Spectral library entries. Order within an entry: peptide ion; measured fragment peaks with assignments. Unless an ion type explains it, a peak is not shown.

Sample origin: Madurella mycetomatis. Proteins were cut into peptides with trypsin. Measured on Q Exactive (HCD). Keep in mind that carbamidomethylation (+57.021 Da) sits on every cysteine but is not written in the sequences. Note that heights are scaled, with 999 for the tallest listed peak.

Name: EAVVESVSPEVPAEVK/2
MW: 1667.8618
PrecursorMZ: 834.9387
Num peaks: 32
141.102 28 int(PA-CO)
169.097 133 int(PA)
171.113 41 int(AV)
171.150 53 int(VV-CO)
173.092 118 a2
183.077 69 b2-H2O
185.092 52 int(SP)
199.145 51 int(VV)
201.087 424 b2
201.123 55 int(VE-CO)
217.082 46 int(ES)
227.102 137 int(PE)
229.118 122 int(VE)
246.181 87 y2
282.145 97 b3-H2O
298.141 417 int(PAE)
300.156 317 b3
314.136 108 int(SPE)
326.171 98 int(PEV)
357.215 52 y3-H2O
375.226 50 y3
381.214 43 b4-H2O
397.209 304 int(EVPA)
399.223 42 b4
413.202 77 int(VSPE)
525.304 51 y5-H2O
543.314 999 y5
623.307 67 int(PEVPAE)
642.382 152 y6
868.469 206 y8
955.509 226 y9
1141.612 96 y11
Assignment confidence: secure, 99%